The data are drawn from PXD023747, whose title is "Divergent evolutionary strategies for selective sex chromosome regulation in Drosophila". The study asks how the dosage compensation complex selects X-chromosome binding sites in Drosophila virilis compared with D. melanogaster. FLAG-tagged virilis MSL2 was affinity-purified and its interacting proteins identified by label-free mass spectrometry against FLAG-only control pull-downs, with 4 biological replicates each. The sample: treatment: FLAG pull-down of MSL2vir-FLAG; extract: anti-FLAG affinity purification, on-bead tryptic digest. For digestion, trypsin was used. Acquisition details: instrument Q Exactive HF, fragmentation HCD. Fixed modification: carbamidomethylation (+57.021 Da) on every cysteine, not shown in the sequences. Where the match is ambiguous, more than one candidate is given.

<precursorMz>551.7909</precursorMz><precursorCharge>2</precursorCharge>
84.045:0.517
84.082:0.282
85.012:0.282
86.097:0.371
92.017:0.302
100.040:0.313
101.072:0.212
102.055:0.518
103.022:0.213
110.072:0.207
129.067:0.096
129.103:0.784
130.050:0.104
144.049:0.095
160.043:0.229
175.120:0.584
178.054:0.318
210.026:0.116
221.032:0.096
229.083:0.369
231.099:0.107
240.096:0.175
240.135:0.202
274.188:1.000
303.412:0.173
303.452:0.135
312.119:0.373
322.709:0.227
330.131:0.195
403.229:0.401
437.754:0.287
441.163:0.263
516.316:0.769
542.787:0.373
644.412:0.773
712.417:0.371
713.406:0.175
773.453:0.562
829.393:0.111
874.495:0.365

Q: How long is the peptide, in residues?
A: Peptide length = 9 residues.

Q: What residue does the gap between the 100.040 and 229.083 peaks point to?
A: Spacing 129.043 -> glutamate (E), residue mass 129.043.

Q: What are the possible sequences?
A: (+42.01)-GETEKIEVR
Certainty: high, 99%
Lower-ranked matches: none in contention

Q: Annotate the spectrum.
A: 274.188 [y2] | 644.412 [y5] | 516.316 [y4] | 175.120 [y1] | 773.453 [y6] | 102.055 [imm. E] | 84.045 [imm. E-H2O] | 403.229 [y3] | 312.119 [b3-H2O] | 542.787 [parent-H2O(2+)] | 86.097 [imm. L/I] | 229.083 [b2] | 874.495 [y7] | 100.040 [b1] | 437.754 [y7(2+)] | 84.082 [imm. K-NH3] | 441.163 [b4-H2O] | 322.709 [y5(2+)] | 330.131 [b3] | 829.393 [b7] | 231.099 [int. ET]

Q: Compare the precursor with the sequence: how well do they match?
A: That is an error of +0.6 ppm, since the calculated m/z is 551.7906.